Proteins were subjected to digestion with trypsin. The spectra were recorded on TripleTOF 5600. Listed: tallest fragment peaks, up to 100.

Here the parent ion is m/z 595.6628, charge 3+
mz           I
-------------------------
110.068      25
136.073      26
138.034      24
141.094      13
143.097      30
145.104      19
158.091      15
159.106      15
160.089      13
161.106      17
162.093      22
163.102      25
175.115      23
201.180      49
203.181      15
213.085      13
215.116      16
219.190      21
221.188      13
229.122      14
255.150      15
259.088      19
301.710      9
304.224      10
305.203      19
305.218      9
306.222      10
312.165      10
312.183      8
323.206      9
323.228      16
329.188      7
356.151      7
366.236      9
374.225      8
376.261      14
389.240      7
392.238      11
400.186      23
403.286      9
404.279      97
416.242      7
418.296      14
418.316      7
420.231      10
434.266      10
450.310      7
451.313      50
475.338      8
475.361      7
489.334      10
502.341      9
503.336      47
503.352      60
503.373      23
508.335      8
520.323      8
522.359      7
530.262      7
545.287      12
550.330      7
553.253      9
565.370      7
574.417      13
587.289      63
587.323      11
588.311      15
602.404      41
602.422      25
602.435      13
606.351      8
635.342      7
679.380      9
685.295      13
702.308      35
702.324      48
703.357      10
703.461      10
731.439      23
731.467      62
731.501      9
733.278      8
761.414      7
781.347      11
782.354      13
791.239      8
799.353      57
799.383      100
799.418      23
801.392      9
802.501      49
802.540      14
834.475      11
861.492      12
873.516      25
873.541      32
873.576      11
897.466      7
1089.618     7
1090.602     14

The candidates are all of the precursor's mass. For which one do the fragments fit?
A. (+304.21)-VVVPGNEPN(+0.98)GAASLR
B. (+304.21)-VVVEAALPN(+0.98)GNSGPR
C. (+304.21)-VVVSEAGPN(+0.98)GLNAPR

B; (+304.21)-VVVEAALPN(+0.98)GNSGPR. The number of matched b and y ions is 3 for A, 12 for B and 3 for C.

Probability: 0.98
Peak annotations: 799.383 = y8, 404.279 = b1, 587.289 = y6, 731.467 = b4, 503.352 = b2, 802.501 = b5, 702.324 = y7, 873.541 = b6, 602.422 = b3, 400.186 = y8 2+, 158.091 = y1-NH3, 255.150 = y2-NH3, 574.417 = a3, 782.354 = y8-NH3, 685.295 = y7-NH3, 781.347 = y8-H2O, 312.165 = y3-NH3, 530.262 = y5, 329.188 = y3, 475.361 = a2